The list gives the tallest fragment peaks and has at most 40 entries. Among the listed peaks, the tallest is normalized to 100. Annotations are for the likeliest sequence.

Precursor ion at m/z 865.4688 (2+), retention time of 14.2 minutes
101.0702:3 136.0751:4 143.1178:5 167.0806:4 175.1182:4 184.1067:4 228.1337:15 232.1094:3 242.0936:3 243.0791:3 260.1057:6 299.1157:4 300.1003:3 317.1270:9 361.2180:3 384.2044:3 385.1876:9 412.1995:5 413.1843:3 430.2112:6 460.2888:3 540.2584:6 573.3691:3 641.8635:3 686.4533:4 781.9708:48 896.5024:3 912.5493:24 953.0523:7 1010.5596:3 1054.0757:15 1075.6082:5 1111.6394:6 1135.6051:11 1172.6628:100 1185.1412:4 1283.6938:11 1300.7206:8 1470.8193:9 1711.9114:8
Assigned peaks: 175.1182: y1; 361.2180: y3; 460.2888: y4; 573.3691: y5; 686.4533: y6; 912.5493: y8; 1075.6082: y9; 1172.6628: y10; 1300.7206: y11; 1470.8193: y13; 260.1057: b2; 317.1270: b3; 430.2112: b4; 1283.6938: y11-NH3; 641.8635: y11-H2O++; 242.0936: b2-H2O; 243.0791: b2-NH3; 299.1157: b3-H2O; 300.1003: b3-NH3; 412.1995: b4-H2O; 413.1843: b4-NH3; 540.2584: b5-H2O; 101.0702: a1; 232.1094: a2; 136.0751: imm(Y)
ID: QMGLQPYPEILVVSR
Probability: 0.99
Modified residues: none | Molecular formula: C78H128N20O22S | Share of listed intensity explained: 62% | Bonds covered: 11 of 14 | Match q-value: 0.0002

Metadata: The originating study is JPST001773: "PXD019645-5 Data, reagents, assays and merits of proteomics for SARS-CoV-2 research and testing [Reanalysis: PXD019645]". Enzyme used for proteolysis: trypsin. Instrument = Orbitrap Fusion Lumos.